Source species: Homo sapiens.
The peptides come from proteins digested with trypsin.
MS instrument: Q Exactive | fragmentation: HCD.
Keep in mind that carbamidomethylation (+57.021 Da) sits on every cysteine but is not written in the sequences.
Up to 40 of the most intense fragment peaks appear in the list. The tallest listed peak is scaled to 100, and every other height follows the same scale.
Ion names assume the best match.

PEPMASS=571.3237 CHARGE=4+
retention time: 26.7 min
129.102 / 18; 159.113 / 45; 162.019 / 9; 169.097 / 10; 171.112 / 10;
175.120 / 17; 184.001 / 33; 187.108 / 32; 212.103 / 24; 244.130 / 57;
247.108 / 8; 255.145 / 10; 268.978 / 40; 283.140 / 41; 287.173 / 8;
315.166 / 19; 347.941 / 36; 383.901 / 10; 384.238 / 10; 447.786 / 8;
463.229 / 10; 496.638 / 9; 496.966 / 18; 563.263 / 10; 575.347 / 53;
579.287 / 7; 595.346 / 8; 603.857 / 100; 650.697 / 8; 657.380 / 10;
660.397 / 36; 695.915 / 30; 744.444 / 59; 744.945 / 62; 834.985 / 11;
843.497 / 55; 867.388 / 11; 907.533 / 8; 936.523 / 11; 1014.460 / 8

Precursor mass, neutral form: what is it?
With 1.00728 as the proton mass, (m/z − 1.00728) × 4 = 2281.266 Da.

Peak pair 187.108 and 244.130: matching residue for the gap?
The two peaks differ by 57.022; this matches glycine (G), residue mass 57.021.

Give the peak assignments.
y_1 +R (175.120); y_7++ (447.786); y_10++ +PSA (575.347); y_10+++ (383.901); y_11++ +G (603.857); y_12++ +L (660.397); y_13++ +A (695.915); y_14++ +P (744.444); y_14+++ (496.638); y_16++ +PT (843.497); y_18++ +GA (907.533); b_2 +SV (187.108); b_3 +G (244.130); b_4 +A (315.166); y_11-NH3++ (595.346); y_16-NH3++ (834.985); b_2-H2O (169.097); b_8-H2O (579.287); a_2 (159.113); a_4 (287.173); internal LG (171.112); internal PGG (212.103); internal GAPG (283.140); y_10+++ iso1 (384.238); y_14++ iso1 (744.945)

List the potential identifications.
SVGAPGGAPTPALGPSAPQKPLRR
Match confidence: 0.99